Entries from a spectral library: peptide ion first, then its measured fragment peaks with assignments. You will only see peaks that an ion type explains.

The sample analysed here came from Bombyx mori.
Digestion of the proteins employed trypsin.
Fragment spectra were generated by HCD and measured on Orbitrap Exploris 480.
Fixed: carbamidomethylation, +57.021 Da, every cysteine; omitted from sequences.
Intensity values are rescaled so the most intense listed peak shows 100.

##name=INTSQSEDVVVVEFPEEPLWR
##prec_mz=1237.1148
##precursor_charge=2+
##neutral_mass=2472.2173
        mz  abundance Annotation
   175.120         19         y1
   198.088          4 int. NT-18
   216.099         16    int. NT
   228.135         16         b2
   311.173          5      b3-18
   329.184         11         b3
   361.199          5         y2
   398.205          6      b4-18
   460.167          4  int. QSED
   526.261          6      b5-18
   544.273          8         b5
   554.311          6      y4-17
   571.338         45         y4
   700.382         17         y5
   829.418          5         y6
   857.367          6      b8-18
   858.355          5      b8-17
   875.376         14         b8
   909.448          5      y7-17
   926.476        100         y7
   956.435          9      b9-18
   957.422         12      b9-17
   974.445         14         b9
  1055.509          8     b10-18
  1073.542         76         y8
  1155.563          4     b11-17
  1172.584          6        b11
  1184.579          7      y9-18
  1185.568          4      y9-17
  1202.589         72         y9
  1301.657         87        y10
  1400.727         90        y11
  1499.795         68        y12
  1598.866         18        y13
  1713.896         24        y14
  1842.934         13        y15
  1929.961         26        y16
  2058.036          4        y17
Estimated confidence: confident

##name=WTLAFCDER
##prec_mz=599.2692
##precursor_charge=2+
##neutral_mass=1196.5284
        mz  abundance Annotation
   158.093         22      y1-17
   159.092        100      imm W
   175.119         77         y1
   260.141         15         a2
   270.124         28      b2-18
   288.137         16         b2
   304.163         61         y2
   383.209         14      b3-18
   579.221         23         y4
   726.291         44         y5
   797.326         75         y6
   910.412         83         y7
Estimated confidence: fairly confident

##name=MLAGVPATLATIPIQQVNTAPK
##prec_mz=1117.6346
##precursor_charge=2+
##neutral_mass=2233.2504
        mz  abundance Annotation
   169.098          6    int. PA
   200.140          6 int. QV-28
   217.138         18         a2
   228.135         12    int. QV
   242.151          7    int. IQ
   244.166         11         y2
   245.133         13         b2
   252.135          9 int. PAT-18
   270.146         13   int. PAT
   297.194          3      y3-18
   316.170          6         b3
   339.205          5   int. PIQ
   341.221         10  int. LAGV
   345.197          5         a4
   373.191         27         b4
   383.231          8  int. PATL
   444.265         29         a5
   454.266         10 int. PATLA
   467.264          6  int. PIQQ
   472.260         11         b5
   530.296          8         y5
   555.316          9 int. PATLAT
   566.332          8 int. PIQQV
   629.365          4         y6
   680.376          5 int. PIQQVN
   757.425          5         y7
   873.502          4   y17-17^2
   885.483          7         y8
  1078.594          6     y10-17
  1095.620        100        y10
  1208.707         12        y11
  1309.753         18        y12
  1380.790         19        y13
  1493.871          8        y14
  1594.925          6        y15
  1745.997          6     y17-17
  1763.023         53        y17
Estimated confidence: confident